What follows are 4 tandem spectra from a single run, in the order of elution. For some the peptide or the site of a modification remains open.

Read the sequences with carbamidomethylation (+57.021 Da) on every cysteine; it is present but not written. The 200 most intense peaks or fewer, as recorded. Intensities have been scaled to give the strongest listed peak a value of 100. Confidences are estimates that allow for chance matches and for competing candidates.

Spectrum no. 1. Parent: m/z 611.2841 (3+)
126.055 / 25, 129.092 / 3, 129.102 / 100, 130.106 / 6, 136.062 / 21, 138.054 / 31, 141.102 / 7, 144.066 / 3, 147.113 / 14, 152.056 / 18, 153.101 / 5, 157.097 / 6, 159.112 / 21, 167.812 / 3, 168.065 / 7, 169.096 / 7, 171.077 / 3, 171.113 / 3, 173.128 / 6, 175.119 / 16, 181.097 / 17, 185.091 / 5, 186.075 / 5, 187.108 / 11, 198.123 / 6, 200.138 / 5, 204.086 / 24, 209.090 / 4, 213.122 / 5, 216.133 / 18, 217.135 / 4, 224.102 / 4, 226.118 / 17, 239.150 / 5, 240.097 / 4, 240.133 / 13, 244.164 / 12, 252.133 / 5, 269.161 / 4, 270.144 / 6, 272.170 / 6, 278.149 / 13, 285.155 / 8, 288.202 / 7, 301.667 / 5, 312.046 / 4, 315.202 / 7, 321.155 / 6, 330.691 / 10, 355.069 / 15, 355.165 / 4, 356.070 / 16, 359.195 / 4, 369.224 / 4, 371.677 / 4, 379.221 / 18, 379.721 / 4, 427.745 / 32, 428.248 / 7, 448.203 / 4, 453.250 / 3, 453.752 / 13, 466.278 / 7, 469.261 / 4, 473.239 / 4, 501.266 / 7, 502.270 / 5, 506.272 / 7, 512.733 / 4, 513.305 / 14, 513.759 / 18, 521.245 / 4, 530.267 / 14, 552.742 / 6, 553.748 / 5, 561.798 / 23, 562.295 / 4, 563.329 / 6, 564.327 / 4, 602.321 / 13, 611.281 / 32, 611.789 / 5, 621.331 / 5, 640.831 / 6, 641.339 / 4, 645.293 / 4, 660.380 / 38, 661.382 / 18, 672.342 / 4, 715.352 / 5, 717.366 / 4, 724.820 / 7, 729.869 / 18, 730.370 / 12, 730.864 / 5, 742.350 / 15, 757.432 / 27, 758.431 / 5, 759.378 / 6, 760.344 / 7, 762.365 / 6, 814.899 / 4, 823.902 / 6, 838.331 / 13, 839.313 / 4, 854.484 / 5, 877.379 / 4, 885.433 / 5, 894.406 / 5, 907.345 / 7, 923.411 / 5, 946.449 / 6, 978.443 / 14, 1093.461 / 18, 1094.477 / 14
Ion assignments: y1 +R (175.119), y2 +P (272.170), y5 +GNS (530.267), y6 +D (645.293), y7 +P (742.350), y7^2+ (371.677), b2 +GV (157.097), b3 +Q (285.155), b4-H2O^2+ (198.123), b6-H2O (563.329), b7-NH3 (621.331), a2 (129.102), parent^3+ (611.281), a2 M+1 (130.106), b6-H2O M+1 (564.327)
Peptide candidates:
* GVQKPAGPSTS(+79.97)PDGNSPR (confidence 50%)
* GVQKPAGPS(+79.97)TSPDGNSPR (confidence 25%)
* GVQKPAGPST(+79.97)SPDGNSPR (confidence 15%)
The fragments leave the site open.

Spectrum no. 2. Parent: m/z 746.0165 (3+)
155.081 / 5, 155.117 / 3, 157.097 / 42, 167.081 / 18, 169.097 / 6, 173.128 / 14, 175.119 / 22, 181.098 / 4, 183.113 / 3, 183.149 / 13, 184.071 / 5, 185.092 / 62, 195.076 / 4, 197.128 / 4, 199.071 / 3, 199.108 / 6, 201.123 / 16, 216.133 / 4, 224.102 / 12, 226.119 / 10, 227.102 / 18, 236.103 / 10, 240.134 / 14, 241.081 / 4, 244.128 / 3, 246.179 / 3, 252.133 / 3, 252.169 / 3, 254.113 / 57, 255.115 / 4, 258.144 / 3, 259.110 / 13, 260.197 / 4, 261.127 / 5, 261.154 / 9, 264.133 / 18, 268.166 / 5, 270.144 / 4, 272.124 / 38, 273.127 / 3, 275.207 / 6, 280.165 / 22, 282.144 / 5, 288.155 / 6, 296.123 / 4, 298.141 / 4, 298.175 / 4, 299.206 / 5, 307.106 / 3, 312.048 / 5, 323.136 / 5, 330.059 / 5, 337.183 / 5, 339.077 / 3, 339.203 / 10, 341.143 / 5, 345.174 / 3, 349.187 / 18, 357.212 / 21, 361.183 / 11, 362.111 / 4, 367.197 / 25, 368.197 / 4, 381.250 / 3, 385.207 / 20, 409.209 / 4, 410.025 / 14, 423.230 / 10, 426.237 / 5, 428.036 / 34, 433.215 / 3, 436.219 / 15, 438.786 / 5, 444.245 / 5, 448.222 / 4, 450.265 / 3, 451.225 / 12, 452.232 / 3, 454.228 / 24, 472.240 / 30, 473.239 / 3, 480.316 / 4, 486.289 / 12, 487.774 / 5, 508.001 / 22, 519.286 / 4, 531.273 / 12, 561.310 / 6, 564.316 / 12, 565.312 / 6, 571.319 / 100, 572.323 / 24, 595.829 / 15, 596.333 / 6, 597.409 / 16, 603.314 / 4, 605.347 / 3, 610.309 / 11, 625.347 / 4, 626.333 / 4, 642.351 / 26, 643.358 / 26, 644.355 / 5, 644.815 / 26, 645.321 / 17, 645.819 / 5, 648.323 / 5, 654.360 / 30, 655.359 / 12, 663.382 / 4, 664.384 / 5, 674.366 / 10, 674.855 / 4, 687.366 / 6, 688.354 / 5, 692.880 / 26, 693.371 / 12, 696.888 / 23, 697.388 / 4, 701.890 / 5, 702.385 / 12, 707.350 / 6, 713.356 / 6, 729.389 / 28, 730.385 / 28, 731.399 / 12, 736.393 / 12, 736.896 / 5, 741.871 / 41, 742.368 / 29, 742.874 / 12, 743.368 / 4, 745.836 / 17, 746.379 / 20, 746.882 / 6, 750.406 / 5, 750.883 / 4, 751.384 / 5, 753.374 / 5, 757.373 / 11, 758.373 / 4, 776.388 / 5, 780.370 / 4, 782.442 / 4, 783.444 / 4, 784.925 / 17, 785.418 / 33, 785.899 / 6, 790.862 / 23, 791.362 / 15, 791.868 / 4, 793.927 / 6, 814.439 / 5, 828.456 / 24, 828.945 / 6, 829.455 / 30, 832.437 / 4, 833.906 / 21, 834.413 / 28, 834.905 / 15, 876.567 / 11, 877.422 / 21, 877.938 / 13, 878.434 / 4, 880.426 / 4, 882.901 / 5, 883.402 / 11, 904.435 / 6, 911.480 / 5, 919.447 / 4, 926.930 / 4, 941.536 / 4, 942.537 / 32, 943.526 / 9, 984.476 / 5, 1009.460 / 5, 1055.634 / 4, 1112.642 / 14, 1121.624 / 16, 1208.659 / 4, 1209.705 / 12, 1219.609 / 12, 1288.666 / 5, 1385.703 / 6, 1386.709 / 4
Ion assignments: y1 +R (175.119), y3 +GE (361.183), y3^2+ (181.098), y5 +PL (571.319), y7 +KT(+79.97) (880.426), y10 +PIE (1219.609), y10^2+ (610.309), y13^2+ +PPS(+79.97) (790.862), y15^2+ +PS (882.901), b2 +SP (185.092), b3 +S (272.124), b4 +L (385.207), b5 +S (472.240), b8 +PSP (753.374), y6-H3PO4 (654.360), y10-H3PO4 (1121.624), y11-H3PO4^2+ (644.815), y13-H3PO4^2+ (741.871), y15-H3PO4^2+ (833.906), y16-H3PO4^2+ (877.422), b2-H2O (167.081), b3-H2O (254.113), b4-H2O (367.197), b5-H2O (454.228), b10-H3PO4 (919.447), a2 (157.097), a3 (244.128), a4 (357.212), a5 (444.245), parent-H3PO4^3+ (713.356), internal SL-CO (173.128), internal SL-H2O (183.113), internal SL (201.123), internal EK-H2O (240.134), internal EK (258.144), internal PSP-H2O (264.133), internal PLG (268.166), internal SLS-H2O (270.144), internal PSL-H2O (280.165), internal PSP (282.144), internal SLS (288.155), internal PSL (298.175), internal PPS(+79.97) (362.111), b3-H2O M+1 (255.115), b3 M+1 (273.127), b4-H2O M+1 (368.197), b5 M+1 (473.239), y5 M+1 (572.323), y11-H3PO4^2+ M+1 (645.321), y11-H3PO4^2+ M+2 (645.819), y6-H3PO4 M+1 (655.359), y13-H3PO4^2+ M+1 (742.368), y13-H3PO4^2+ M+2 (742.874), y13^2+ M+1 (791.362), y13^2+ M+2 (791.868), y15-H3PO4^2+ M+1 (834.413)
Peptide candidates:
* SPSLSPSPPS(+79.97)PIEKT(+79.97)PLGER (confidence 50%)
* SPSLSPSPPS(+79.97)PLEKT(+79.97)PLGER (confidence 50%)
Mass alone cannot separate the I and L versions.

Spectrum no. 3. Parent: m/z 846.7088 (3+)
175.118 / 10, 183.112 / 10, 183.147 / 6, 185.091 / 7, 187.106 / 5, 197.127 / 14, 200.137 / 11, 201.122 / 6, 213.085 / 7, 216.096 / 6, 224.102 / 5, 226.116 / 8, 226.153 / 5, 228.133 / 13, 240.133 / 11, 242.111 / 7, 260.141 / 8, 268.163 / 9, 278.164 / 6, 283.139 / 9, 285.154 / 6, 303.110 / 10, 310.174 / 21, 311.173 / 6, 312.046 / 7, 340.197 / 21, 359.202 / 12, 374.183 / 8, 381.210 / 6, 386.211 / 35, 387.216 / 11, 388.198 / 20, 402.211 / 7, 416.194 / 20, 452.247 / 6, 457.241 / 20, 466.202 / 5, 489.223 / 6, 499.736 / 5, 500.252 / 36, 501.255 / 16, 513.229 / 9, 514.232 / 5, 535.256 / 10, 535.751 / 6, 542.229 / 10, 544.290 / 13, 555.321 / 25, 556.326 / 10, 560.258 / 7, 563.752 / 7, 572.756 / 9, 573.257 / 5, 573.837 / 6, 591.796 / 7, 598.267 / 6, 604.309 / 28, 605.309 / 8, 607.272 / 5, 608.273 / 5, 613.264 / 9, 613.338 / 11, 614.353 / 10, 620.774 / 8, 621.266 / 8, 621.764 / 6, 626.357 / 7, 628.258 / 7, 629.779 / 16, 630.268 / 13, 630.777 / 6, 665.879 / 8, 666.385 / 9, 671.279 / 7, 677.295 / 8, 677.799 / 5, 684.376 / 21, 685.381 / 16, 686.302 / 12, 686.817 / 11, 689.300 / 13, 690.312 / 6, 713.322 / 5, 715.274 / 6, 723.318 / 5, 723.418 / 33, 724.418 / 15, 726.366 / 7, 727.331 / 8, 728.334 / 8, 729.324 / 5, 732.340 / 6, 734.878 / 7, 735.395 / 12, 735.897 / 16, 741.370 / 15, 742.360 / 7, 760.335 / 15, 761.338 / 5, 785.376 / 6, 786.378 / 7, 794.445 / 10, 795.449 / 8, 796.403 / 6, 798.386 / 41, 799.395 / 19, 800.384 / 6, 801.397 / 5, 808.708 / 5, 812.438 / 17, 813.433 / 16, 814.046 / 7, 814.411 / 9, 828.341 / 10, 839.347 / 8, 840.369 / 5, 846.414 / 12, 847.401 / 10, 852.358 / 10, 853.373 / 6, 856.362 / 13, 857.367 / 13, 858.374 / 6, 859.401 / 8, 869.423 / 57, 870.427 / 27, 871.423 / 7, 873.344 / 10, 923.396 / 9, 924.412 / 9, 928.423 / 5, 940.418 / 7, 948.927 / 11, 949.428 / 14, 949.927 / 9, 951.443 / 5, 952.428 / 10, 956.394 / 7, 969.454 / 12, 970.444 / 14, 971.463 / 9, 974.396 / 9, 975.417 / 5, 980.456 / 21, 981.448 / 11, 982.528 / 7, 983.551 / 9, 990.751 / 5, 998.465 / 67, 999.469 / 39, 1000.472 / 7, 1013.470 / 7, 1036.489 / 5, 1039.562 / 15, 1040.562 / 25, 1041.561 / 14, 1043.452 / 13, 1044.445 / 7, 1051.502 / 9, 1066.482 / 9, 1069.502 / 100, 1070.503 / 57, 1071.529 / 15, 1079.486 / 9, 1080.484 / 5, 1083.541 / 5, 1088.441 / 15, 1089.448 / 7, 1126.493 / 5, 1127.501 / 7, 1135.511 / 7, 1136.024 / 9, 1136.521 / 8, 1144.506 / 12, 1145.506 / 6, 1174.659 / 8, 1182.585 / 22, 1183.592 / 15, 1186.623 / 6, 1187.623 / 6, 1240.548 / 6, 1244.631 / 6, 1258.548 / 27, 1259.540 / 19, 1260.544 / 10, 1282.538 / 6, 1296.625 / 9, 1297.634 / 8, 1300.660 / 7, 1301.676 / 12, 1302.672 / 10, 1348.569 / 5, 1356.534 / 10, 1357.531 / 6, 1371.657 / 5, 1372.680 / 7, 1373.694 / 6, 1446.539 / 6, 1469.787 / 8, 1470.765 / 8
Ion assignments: y2 +YK (310.174), y3 +F (457.241), y4 +F (604.309), y5 +H (741.370), y6 +G (798.386), y7 +A (869.423), y8 +E (998.465), y8^2+ (499.736), y9 +A (1069.502), y9^2+ (535.256), y10 +L (1182.585), y10^2+ (591.796), y11 +N (1296.625), b3 +GIG (228.133), b4 +G (285.154), b5 +M (416.194), b6 +K (544.290), b9 +PSM (859.401), b13 (1356.534), y8-H2O (980.456), y8-NH3 (981.448), y9-H2O (1051.502), y17-H3PO4^2+ (948.927), y21-H3PO4^2+ (1135.511), b10-H3PO4 (928.423), b11-H3PO4 (1043.452), b12-H3PO4 (1144.506), b12-H3PO4^2+ (572.756), b13-H3PO4 (1258.548), b13-H3PO4^2+ (629.779), a3 (200.137), a5 (388.198), parent-H3PO4^3+ (814.046), internal PS (185.091), internal TN (216.096), internal KP (226.153), internal MK (260.141), internal GGMK (374.183), internal GHFF (489.223), b12-H3PO4^2+ M+1 (573.257), y4 M+1 (605.309), y6 M+1 (799.395), y7 M+1 (870.427), y7 M+2 (871.423), y17-H3PO4^2+ M+1 (949.428), y17-H3PO4^2+ M+2 (949.927), y8 M+1 (999.469), y8 M+2 (1000.472), y9 M+1 (1070.503), b12-H3PO4 M+1 (1145.506), y10 M+1 (1183.592), b13-H3PO4 M+1 (1259.540), b13-H3PO4 M+2 (1260.544), y11 M+1 (1297.634), b13 M+1 (1357.531)
Peptide candidates:
* GIGGMKPSMS(+79.97)DTNLAEAGHFFYK (confidence 70%)
* GIGGMKPS(+79.97)MSDTNLAEAGHFFYK (confidence 25%)
* GIGGMKPSMSDT(+79.97)NLAEAGHFFYK (confidence 5%)
The fragments leave the site open.

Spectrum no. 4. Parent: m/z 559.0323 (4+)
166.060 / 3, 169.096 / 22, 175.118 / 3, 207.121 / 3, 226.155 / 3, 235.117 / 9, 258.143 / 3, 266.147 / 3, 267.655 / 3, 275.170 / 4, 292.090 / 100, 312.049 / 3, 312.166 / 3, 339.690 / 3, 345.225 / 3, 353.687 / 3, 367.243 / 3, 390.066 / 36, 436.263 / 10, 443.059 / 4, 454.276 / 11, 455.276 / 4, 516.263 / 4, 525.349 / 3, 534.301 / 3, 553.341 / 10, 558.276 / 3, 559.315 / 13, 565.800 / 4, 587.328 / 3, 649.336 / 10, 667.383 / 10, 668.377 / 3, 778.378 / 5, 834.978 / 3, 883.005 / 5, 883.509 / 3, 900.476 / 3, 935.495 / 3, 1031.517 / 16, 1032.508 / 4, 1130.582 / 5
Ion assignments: y2 +QK (275.170), y4 +MK (534.301), y4^2+ (267.655), y5 +D (649.336), y6 +E (778.378), b2 +AP (169.096), b3 +P (266.147), y2-NH3 (258.143), y9-H3PO4 (1031.517), y9-H3PO4^2+ (516.263), y10-H3PO4 (1130.582), y10-H3PO4^2+ (565.800), y17-H3PO4^2+ (935.495)
Peptide candidates:
* APPALFGHTLVAS(+79.97)LEDMKQK (confidence 90%)

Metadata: Species in the dataset: Macaca mulatta and Rattus norvegicus. Recorded for this sample: material: dorsolateral prefrontal cortex; time: 25.3 years of age; age group: aged; extract: heat-stable fraction, TiO2 phosphopeptide enrichment. Cleavage enzyme: trypsin. Acquisition instrument: Q Exactive.